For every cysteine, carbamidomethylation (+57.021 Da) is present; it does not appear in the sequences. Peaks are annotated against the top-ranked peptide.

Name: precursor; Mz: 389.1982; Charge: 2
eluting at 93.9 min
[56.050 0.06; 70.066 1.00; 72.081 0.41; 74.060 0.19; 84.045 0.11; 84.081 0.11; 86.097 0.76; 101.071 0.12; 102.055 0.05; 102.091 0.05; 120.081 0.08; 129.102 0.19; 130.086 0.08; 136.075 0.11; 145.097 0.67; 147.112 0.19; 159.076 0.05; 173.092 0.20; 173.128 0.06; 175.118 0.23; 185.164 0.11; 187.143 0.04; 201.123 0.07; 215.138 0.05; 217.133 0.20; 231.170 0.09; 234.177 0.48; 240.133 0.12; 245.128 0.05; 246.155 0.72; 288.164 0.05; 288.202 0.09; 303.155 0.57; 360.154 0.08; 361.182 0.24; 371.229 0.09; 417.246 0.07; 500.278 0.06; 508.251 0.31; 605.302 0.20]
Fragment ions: y1 175.118, y2 246.155, y3 361.182, y4 508.251, y5 605.302, y5(2+) 303.155, b2 173.092, a1 74.060, a2 145.097, int PF-28 217.133, int PF 245.128, int PFD 360.154, Imm-P 70.066, Imm-F 120.081
Interpretation: TAPFDAR - near certain
Chemical formula: C34H52N10O11
Calculated mass: 776.3817 Da
Error: +0.2 ppm
Intensity explained: 56%
Backbone bonds with an ion: 5 of 6
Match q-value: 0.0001
Neutral mass: 776.382 Da

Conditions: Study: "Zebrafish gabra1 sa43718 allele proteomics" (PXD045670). The sample was taken from Danio rerio. Proteomics of whole brain homogenates from zebrafish larvae carrying the gabra1 sa43718 nonsense allele compared with wildtype siblings. Pools of nine brains per genotype with two biological replicates were analysed to find proteins with abnormal expression after loss of gabra1 function. Conditions of this sample: material: whole brain homogenate. Protease: trypsin. Instrument used: Q Exactive.